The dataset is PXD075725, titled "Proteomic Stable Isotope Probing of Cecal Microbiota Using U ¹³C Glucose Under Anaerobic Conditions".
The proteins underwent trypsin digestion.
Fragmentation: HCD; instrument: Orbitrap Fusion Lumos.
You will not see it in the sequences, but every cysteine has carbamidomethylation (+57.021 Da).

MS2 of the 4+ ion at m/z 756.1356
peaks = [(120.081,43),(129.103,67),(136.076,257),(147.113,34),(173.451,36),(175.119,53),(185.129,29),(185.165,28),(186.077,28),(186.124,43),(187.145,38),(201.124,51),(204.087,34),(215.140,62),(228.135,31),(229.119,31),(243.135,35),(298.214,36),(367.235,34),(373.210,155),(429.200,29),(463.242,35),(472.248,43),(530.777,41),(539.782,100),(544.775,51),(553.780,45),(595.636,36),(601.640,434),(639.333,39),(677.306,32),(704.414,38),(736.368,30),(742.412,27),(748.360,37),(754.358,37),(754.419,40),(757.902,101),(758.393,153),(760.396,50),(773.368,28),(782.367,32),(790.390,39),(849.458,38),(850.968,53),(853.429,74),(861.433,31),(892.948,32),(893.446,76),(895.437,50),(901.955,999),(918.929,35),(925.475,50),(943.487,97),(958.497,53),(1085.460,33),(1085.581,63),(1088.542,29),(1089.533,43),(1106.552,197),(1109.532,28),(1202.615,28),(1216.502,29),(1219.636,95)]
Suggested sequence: LTNGKEVNSYIPGEGHNLQEHSIVMVR
Est. probability: 90%
PTMs: none | Precursor mass error: -0.2 ppm | Matched intensity: 65% | Bond coverage: 9 of 26 | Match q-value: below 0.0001 | Precursor neutral mass: 3020.513 Da | Order not fixed by the main ion series: L1-T2, N3-V7, N8-S9, G13-E14, G15-H21, S22-V26
Labelled peaks:
136.076,imm(Y)
175.119,y1
186.124,internal GK
187.145,a2
201.124,internal SI
215.140,b2
228.135,internal NL
229.119,internal EV
463.242,b9-H2O^2
472.248,b9^2
544.775,b10-H2O^2
553.780,b10^2
601.640,y16^3
639.333,y17^3
704.414,y6
742.412,b7
760.396,y13^2
853.429,y15^2
892.948,y16-H2O^2
893.446,y16-NH3^2
901.955,y16^2
925.475,b9-H2O
943.487,b9
958.497,y17^2
1088.542,b10-H2O
1089.533,b10-NH3
1106.552,b10
1202.615,b11-NH3
1219.636,b11